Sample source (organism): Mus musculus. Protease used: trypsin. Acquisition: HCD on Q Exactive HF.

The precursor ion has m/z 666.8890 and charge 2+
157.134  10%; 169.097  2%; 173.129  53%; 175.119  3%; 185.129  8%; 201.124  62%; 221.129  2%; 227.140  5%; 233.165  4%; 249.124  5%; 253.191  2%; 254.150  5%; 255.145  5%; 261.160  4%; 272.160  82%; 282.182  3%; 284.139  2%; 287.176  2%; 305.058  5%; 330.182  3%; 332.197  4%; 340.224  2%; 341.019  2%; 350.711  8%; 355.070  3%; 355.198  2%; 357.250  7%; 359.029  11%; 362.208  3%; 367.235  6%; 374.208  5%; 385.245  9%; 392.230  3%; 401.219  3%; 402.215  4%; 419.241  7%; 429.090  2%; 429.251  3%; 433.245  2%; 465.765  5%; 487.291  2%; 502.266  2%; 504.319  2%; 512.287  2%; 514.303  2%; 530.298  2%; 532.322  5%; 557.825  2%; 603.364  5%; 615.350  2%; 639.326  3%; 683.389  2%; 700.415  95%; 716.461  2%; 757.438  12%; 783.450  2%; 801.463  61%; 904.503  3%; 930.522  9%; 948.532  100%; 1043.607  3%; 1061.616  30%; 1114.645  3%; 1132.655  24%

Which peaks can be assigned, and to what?
mz,ion
175.119,y1 +R
419.241,y3 +FP
603.364,y5 +AL
700.415,y6 +P
350.711,y6^2
948.532,y8 +FT
1132.655,y10 +AL
201.124,b2 +SL
272.160,b3 +A
385.245,b4 +L
255.145,y2-NH3
402.215,y3-NH3
683.389,y6-NH3
392.230,y7-H2O^2
930.522,y8-H2O
465.765,y8-H2O^2
1114.645,y10-H2O
557.825,y10-H2O^2
254.150,b3-H2O
367.235,b4-H2O
514.303,b5-H2O
615.350,b6-H2O
173.129,a2
357.250,a4
157.134,internal LA-CO
169.097,internal PA
185.129,internal LA
221.129,internal FT-CO
233.165,internal LF-CO
249.124,internal FT
261.160,internal LF
282.182,internal PAL
332.197,internal ALF
362.208,internal LFT
429.251,internal PALF
433.245,internal ALFT

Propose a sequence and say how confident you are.
SLALFTPALFPR, probability 99%

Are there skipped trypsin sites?
Count: 0.

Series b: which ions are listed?
b2, b3 and b4.